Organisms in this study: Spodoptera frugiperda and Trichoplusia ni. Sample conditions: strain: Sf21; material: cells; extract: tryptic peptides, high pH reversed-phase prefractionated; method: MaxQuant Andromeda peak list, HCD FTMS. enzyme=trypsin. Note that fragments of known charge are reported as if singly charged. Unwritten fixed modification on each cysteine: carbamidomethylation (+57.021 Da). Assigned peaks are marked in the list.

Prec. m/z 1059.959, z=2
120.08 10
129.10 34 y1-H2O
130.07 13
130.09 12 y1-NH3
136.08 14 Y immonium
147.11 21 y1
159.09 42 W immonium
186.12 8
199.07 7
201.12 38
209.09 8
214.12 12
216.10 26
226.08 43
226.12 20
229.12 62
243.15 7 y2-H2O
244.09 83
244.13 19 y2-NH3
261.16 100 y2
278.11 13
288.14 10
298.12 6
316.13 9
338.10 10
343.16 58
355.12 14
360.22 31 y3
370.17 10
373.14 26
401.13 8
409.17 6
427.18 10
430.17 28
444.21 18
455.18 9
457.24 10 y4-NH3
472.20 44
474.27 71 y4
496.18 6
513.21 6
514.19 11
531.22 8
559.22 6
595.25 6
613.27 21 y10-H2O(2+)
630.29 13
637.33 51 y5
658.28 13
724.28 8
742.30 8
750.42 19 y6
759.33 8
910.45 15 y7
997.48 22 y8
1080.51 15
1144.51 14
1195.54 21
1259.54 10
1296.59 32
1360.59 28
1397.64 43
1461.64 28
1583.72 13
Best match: EDN[Deamidated]KWTTDMSCLYNVNK
Conf.: 0.90
PTMs: deamidation on N3
Calculated monoisotopic mass: 2117.9034 Da
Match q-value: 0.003
From protein: SFRICE_013970 (SFRICE_013970, A0A2H1V4K5)
Position in protein: 545-561
Species: Spodoptera frugiperda
Precursor neutral mass: 2117.903 Da
Order not shown by the fragments: E1-M9